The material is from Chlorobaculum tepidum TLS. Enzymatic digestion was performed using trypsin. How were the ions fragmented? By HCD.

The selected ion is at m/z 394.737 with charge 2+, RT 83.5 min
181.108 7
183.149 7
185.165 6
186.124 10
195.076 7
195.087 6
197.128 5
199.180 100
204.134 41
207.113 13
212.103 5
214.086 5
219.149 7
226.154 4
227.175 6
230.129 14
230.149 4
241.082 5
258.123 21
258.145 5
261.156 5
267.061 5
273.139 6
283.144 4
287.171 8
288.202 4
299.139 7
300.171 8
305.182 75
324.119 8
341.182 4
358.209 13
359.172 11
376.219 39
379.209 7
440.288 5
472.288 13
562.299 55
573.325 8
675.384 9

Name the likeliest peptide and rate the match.
* LIWATGK - 99%

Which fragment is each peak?
186.124: y_2-H2O | 199.180: a_2 | 204.134: y_2 | 227.175: b_2 | 230.129: int(WA-CO) | 258.123: int(WA) | 273.139: y_5-NH3++ | 287.171: y_3-H2O | 300.171: int(IW) | 305.182: y_3 | 358.209: y_4-H2O | 359.172: int(WAT) | 376.219: y_4 | 562.299: y_5 | 675.384: y_6

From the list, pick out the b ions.
b2.